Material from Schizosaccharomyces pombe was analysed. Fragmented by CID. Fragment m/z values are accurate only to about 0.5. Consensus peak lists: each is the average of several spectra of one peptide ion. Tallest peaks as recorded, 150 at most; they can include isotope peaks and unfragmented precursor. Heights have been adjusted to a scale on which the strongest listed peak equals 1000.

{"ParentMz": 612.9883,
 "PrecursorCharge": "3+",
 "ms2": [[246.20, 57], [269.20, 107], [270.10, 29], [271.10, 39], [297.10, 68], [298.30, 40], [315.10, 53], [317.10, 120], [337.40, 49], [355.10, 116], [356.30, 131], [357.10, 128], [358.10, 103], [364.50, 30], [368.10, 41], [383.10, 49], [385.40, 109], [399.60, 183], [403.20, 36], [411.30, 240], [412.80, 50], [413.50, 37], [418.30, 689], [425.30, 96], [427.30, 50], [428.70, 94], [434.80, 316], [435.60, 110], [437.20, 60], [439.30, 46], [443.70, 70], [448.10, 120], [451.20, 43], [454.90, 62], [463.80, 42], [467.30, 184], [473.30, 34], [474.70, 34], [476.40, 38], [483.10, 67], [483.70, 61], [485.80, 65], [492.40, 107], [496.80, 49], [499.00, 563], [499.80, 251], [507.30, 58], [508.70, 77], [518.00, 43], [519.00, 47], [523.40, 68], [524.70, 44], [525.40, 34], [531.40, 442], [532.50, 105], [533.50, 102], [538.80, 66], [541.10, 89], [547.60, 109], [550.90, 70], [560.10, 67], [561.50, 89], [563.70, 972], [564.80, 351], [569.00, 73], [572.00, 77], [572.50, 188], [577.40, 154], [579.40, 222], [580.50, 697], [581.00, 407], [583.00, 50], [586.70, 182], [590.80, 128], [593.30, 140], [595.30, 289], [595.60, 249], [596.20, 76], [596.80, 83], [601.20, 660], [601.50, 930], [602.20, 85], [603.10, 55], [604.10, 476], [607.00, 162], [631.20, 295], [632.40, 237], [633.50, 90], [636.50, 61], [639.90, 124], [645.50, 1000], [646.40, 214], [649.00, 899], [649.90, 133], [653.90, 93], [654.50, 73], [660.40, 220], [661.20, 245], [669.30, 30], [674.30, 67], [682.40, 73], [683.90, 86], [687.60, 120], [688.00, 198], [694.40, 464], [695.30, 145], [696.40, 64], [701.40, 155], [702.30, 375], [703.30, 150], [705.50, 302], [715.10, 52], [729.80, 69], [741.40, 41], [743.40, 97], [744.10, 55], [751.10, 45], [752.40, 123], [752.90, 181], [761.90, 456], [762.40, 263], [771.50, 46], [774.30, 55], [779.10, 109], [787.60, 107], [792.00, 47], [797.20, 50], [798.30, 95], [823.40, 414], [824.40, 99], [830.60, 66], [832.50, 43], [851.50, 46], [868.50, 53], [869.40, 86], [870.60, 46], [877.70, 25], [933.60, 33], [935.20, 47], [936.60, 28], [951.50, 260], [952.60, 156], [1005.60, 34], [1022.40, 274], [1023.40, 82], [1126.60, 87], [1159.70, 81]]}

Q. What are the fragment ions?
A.
246.20  y2+ +AR
317.10  y3+ +A
418.30  y4+ +T
531.40  y5+ +L
694.40  y6+ +Y
823.40  y7+ +E
951.50  y8+ +Q
476.40  y8++
580.50  y10++ +HA
649.00  y11++ +H
705.50  y12++ +L
761.90  y13++ +L
315.10  b2+ +QW
443.70  b7++
572.50  b9++ +QE
653.90  b10++ +Y
297.10  b2-H2O+
660.40  b5-H2O+
868.50  b7-H2O+
434.80  b7-H2O++
499.00  b8-H2O++
701.40  b11-H2O++
607.00  parent-H2O+++
532.50  y5+ isotope
695.30  y6+ isotope
824.40  y7+ isotope
952.60  y8+ isotope

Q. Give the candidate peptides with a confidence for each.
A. QWLLHHAQEYLTAAR
Conf.: very high